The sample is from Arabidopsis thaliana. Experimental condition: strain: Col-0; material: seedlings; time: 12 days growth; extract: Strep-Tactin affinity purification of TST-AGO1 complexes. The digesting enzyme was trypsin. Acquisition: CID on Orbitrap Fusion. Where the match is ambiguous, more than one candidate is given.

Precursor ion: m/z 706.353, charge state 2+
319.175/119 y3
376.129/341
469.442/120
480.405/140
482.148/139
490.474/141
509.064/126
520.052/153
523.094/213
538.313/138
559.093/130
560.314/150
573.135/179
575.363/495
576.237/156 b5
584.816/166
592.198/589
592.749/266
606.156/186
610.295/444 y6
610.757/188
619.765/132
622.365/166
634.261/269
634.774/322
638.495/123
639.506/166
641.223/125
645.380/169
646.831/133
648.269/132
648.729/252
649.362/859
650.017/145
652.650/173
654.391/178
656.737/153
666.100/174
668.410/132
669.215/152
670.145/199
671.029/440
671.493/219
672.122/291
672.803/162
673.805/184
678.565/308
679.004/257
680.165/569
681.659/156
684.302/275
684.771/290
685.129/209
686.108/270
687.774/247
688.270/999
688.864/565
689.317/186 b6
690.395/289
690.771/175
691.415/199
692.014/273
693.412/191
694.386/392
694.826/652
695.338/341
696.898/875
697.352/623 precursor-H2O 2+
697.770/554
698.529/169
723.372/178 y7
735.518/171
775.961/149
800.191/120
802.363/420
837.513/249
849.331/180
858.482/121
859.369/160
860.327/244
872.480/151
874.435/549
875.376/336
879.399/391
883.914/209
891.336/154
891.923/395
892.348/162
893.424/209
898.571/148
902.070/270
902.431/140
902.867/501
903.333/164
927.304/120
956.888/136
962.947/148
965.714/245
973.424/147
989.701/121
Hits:
1. GQNFELLSFGSGR | 90%
Modifications: none
Theoretical neutral mass: 1410.6892 Da
Measured neutral mass: 1410.691 Da
Order taken from the database: G1-E5, S8-G10, S11-R13